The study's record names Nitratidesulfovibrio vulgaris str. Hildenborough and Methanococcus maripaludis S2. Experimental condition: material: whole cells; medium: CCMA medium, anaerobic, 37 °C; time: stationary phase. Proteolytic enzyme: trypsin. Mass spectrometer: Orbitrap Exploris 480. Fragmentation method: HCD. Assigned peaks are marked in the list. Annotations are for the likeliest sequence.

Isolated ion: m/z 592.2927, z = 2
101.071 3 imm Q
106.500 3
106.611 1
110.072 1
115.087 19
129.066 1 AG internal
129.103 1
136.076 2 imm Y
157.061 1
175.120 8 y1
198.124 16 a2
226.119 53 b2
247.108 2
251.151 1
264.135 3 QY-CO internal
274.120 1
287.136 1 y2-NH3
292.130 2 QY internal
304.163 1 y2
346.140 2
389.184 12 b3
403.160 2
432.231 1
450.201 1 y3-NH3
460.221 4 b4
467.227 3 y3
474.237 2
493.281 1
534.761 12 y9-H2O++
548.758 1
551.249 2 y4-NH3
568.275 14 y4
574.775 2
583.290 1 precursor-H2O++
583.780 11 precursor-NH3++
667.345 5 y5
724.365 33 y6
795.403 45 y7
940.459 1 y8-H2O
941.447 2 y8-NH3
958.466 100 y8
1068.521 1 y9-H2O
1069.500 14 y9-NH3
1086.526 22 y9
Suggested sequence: PQYAGVTYER (very strong)
Modifications: none | Formula: C53H78N14O17 | Calculated monoisotopic mass: 1182.5669 Da | Bond coverage: 9 of 9 | Neutral mass: 1182.571 Da